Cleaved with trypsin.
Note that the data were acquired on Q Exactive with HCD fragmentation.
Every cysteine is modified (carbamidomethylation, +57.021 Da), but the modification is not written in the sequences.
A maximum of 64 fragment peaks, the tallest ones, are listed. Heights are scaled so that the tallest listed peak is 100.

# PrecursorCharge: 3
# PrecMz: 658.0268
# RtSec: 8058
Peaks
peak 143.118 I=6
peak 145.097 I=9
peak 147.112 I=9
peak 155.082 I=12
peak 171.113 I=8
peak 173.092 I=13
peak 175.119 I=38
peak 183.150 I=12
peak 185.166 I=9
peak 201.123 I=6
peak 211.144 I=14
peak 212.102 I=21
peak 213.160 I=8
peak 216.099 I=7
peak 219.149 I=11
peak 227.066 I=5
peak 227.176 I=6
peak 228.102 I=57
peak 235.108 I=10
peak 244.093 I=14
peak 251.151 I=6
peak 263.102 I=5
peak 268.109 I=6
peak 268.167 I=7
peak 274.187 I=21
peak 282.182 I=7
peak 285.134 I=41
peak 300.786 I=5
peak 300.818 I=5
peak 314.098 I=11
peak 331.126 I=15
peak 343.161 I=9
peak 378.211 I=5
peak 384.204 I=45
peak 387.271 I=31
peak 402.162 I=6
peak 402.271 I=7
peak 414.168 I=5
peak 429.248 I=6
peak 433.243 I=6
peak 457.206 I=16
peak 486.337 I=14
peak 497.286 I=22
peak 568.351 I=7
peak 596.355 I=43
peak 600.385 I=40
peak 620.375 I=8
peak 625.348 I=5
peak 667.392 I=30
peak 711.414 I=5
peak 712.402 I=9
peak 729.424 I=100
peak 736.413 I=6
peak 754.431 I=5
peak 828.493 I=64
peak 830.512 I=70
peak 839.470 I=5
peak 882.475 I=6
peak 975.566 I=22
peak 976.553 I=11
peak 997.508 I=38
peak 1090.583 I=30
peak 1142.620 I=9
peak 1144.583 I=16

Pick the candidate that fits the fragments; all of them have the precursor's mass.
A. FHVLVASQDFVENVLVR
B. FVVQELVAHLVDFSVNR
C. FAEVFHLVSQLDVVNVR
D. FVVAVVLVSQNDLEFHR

Answer: A
Matches among the b and y ions: 18 for A, 1 for B, 2 for C and 1 for D.

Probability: 0.99
Fragment ions:
* 143.118 = int. VA-CO
* 171.113 = int. VA
* 175.119 = y1
* 185.166 = int. VL-CO
* 213.160 = int. VL
* 216.099 = int. SQ
* 235.108 = int. DF-CO
* 244.093 = int. QD
* 263.102 = int. DF
* 274.187 = y2
* 285.134 = b2
* 331.126 = int. SQD
* 343.161 = int. VEN
* 384.204 = b3
* 387.271 = y3
* 402.162 = int. ASQD
* 486.337 = y4
* 497.286 = b4
* 596.355 = b5
* 600.385 = y5
* 667.392 = b6
* 711.414 = y6-H2O
* 712.402 = y6-NH3
* 729.424 = y6
* 736.413 = b7-H2O
* 754.431 = b7
* 828.493 = y7
* 882.475 = b8
* 975.566 = y8
* 997.508 = b9
* 1090.583 = y9
* 1144.583 = b10